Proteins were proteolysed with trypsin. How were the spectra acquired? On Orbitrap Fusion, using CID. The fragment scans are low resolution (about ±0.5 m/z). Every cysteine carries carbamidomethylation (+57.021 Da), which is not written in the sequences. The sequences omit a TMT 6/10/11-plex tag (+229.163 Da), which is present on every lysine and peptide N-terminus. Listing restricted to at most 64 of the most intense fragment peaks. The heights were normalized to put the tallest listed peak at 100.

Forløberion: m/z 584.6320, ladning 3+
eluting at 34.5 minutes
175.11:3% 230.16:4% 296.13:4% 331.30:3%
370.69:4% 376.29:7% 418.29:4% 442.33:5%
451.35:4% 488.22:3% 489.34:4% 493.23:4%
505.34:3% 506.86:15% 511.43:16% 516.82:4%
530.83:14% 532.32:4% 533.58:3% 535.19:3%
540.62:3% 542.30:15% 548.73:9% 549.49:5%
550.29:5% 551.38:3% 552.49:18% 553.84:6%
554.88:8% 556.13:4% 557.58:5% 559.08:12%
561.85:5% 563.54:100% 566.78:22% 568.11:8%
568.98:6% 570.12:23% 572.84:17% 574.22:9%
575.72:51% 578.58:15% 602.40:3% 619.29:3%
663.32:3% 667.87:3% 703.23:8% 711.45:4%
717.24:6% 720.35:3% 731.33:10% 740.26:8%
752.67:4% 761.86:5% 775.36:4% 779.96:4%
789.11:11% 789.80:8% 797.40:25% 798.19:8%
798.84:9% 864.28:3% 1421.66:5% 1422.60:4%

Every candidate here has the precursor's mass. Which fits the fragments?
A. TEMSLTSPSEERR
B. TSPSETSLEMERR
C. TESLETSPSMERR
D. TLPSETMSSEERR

Select B (TSPSETSLEMERR).

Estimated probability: 0.99
Peak labels: 175.11 y1 | 296.13 y4(2+) | 418.29 b2 | 442.33 y3-H2O | 451.35 b7-H2O(2+) | 511.43 y8(2+) | 516.82 b8(2+) | 566.78 y9-H2O(2+) | 574.22 y4-NH3 or a4 | 575.72 y9(2+) | 578.58 p-H2O(3+) | 602.40 b4 | 619.29 y10(2+) | 667.87 y11(2+) | 720.35 y5 | 731.33 b5 | 789.11 b12(2+)